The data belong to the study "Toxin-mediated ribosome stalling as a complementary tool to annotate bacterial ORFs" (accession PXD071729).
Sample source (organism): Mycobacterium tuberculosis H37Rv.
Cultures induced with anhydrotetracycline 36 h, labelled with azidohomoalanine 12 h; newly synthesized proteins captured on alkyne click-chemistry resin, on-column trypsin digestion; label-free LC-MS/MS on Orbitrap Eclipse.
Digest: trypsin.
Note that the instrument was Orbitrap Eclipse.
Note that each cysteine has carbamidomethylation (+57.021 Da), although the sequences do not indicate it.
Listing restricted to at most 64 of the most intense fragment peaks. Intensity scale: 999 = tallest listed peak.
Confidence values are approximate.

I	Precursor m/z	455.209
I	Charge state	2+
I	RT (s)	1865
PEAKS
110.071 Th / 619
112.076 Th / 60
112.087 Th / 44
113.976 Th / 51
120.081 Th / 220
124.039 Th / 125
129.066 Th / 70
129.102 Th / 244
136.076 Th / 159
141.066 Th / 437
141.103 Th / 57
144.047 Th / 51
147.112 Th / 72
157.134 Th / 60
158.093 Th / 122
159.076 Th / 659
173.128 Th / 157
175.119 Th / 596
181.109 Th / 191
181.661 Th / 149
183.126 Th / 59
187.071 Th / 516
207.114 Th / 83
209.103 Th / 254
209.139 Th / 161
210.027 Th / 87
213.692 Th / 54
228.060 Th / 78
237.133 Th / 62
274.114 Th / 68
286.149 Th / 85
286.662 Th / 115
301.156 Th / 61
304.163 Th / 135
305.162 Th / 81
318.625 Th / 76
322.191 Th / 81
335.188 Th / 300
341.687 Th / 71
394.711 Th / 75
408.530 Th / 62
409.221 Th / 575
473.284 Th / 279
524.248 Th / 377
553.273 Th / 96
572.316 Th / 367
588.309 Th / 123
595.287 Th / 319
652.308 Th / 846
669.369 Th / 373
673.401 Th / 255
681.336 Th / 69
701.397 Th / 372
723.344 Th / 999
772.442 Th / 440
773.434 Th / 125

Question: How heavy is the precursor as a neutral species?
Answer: It is 908.403 Da, since (m/z − 1.00728) × 2 gives that value.

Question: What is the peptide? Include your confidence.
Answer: GEAGADSFR
Probability correct: 99%

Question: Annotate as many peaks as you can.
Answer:
- 175.119: y(1)
- 322.191: y(2)
- 409.221: y(3)
- 524.248: y(4)
- 595.287: y(5)
- 652.308: y(6)
- 723.344: y(7)
- 187.071: b(2)
- 158.093: y(1)-NH3
- 305.162: y(2)-NH3
- 159.076: a(2)
- 129.066: internal AG
- 112.087: immonium R-NH3
- 120.081: immonium F